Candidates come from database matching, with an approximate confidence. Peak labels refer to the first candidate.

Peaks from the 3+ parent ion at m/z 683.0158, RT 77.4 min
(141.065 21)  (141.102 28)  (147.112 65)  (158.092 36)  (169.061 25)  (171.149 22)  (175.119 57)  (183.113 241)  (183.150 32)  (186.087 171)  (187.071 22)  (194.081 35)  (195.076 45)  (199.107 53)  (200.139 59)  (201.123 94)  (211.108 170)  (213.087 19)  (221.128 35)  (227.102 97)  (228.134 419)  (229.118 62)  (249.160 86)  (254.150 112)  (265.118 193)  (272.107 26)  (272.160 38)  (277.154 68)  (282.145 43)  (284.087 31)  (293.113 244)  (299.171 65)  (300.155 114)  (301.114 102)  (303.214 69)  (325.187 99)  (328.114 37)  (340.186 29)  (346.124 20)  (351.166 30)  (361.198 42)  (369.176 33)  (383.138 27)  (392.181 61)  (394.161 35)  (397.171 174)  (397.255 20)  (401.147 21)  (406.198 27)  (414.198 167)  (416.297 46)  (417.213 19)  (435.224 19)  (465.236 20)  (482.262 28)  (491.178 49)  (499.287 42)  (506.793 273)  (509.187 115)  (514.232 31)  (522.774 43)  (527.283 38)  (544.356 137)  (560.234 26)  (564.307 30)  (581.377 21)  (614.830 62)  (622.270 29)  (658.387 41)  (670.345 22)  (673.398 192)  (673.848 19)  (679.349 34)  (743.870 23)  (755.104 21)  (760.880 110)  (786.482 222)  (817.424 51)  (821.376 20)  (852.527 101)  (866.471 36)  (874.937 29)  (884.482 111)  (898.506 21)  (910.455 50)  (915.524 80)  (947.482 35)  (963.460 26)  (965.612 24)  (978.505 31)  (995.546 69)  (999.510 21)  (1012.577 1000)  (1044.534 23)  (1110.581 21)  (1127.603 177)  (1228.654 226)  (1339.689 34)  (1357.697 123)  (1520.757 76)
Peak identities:
147.11: y1
303.21: y2
416.30: y3
544.36: y4
673.40: y5
786.48: y6
915.52: y7
1012.58: y8
506.79: y8 2+
1127.60: y9
564.31: y9 2+
1228.65: y10
614.83: y10 2+
1357.70: y11
679.35: y11 2+
1520.76: y12
760.88: y12 2+
817.42: y13 2+
874.94: y14 2+
910.46: y15 2+
228.13: b2
299.17: b3
414.20: b4
527.28: b5
898.51: y7-NH3
995.55: y8-NH3
1110.58: y9-NH3
1339.69: y11-H2O
670.35: y11-H2O 2+
211.11: b2-NH3
282.15: b3-NH3
397.17: b4-NH3
200.14: a2
499.29: a5
158.09: int(NA-CO)
186.09: int(NA)
187.07: int(AD)
199.11: int(PE-CO)
201.12: int(DI-CO)
213.09: int(DP)
227.10: int(PE)
229.12: int(DI)
249.16: int(IY-CO)
265.12: int(YE-CO)
277.15: int(IY)
293.11: int(YE)
300.16: int(ADI)
301.11: int(NAD)
328.11: int(ETD-H2O)
340.19: int(PEL)
346.12: int(ETD)
392.18: int(DIY)
394.16: int(YET)
406.20: int(IYE)
509.19: int(YETD)
Plausible peptides:
1) LNADIYETDPELEQIRK: 99%
Formula: C89H143N23O32
Precursor error: -0.7 ppm
Species: Dicentrarchus labrax
Precursor neutral mass: 2046.026 Da

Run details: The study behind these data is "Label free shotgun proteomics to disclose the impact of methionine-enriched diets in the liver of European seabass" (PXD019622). The sample comes from Dicentrarchus labrax. Sample details: material: liver; time: 85 days of feeding. The protease here was trypsin. Note that the instrument was Q Exactive.